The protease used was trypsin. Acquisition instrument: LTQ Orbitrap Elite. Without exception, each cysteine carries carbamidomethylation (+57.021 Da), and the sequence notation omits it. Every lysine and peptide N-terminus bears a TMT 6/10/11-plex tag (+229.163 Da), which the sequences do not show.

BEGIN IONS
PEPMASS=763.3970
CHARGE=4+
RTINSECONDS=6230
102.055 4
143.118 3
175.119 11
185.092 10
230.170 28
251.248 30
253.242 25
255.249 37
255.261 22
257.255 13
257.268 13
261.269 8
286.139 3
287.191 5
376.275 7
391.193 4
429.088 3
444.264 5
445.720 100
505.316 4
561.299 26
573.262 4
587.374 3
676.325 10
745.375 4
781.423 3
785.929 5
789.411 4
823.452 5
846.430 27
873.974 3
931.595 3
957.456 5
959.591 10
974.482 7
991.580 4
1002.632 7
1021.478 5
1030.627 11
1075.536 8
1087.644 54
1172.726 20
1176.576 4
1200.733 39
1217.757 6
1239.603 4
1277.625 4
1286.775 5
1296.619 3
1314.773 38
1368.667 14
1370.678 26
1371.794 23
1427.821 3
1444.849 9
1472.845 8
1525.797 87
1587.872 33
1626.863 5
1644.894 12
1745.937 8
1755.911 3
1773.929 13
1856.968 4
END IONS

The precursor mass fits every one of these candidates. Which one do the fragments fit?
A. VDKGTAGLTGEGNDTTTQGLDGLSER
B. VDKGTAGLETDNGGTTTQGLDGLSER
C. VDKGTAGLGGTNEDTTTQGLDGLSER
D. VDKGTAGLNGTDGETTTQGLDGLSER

(D)

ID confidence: high, 99%
Peak assignments:
b_7	1087.64
b_8	1200.73
b_9	1314.77
b_12	1587.87
tag ion	230.17
y_8	846.43
y_5	561.30
b_10	1371.79
b_14	1773.93
b_13	1644.89
b_6	1030.63
y_1	175.12
y_6	676.33
b_5	959.59
a_11	1444.85
y_10	1075.54
b_11	1472.85
a_14	1745.94
a_6	1002.63
y_9	974.48
a_9	1286.78
b_12-NH3++	785.93
y_9-NH3	957.46
b_2	444.26
b_15-H2O	1856.97
Imm-E	102.06
y_12	1277.63
y_7	789.41
y_11	1176.58
y_3	391.19
internal-KGTA	587.37
a_5	931.60
b_14-H2O	1755.91
internal-GLD	286.14